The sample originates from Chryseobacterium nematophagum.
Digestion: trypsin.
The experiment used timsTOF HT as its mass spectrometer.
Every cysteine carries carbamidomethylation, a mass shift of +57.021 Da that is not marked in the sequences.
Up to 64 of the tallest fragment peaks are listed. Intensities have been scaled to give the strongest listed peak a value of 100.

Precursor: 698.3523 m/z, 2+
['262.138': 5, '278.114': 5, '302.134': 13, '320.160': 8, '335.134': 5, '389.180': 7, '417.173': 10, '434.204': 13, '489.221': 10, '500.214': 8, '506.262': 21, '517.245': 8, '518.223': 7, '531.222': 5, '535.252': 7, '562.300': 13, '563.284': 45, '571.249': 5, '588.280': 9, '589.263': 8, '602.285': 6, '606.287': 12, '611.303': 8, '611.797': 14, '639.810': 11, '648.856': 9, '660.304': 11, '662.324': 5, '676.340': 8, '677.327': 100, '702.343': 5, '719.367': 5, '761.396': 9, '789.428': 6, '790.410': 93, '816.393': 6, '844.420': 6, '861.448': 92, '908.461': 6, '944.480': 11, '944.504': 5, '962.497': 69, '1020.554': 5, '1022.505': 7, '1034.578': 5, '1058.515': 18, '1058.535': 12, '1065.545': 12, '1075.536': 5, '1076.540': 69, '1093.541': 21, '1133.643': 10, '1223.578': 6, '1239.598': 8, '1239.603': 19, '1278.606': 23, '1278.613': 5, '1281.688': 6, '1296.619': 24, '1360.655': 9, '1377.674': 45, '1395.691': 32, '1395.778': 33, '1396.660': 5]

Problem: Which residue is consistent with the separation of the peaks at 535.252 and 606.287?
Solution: Gap 71.035: alanine (A), residue mass 71.037.

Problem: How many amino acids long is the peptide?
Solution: 13 residues long.

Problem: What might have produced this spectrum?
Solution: VGYNTAINGPFN[Deamidated]K - 98%

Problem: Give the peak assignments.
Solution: [(262.138, "y2 +N[Deamidated]K"), (506.262, "y4 +PF"), (563.284, "y5 +G"), (677.327, "y6 +N"), (790.410, "y7 +I"), (861.448, "y8 +A"), (962.497, "y9 +T"), (1076.540, "y10 +N"), (1239.598, "y11 +Y"), (1296.619, "y12 +G"), (320.160, "b3 +VGY"), (434.204, "b4 +N"), (535.252, "b5 +T"), (606.287, "b6 +A"), (719.367, "b7 +I"), (660.304, "y6-NH3"), (844.420, "y8-NH3"), (944.480, "y9-H2O"), (1058.535, "y10-H2O"), (611.303, "y11-H2O^2+"), (611.797, "y11-NH3^2+"), (1278.613, "y12-H2O"), (639.810, "y12-H2O^2+"), (417.173, "b4-NH3"), (517.245, "b5-H2O"), (518.223, "b5-NH3"), (588.280, "b6-H2O"), (589.263, "b6-NH3"), (702.343, "b7-NH3"), (816.393, "b8-NH3"), (1395.691, "p"), (278.114, "internal YN"), (335.134, "internal GYN")]

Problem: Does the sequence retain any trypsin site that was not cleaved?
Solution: Count: 0.

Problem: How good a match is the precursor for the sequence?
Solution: +5.0 ppm, based on a calculated m/z of 698.3488.

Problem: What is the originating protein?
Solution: DUF1573 domain-containing protein (D1631_06725, A0A3M7TDI0), residues 85 to 97 (shared; other genes: 1).

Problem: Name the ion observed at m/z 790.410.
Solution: The ion observed at m/z 790.410 is y7. It represents the last 7 residues (INGPFNK), charge 1+.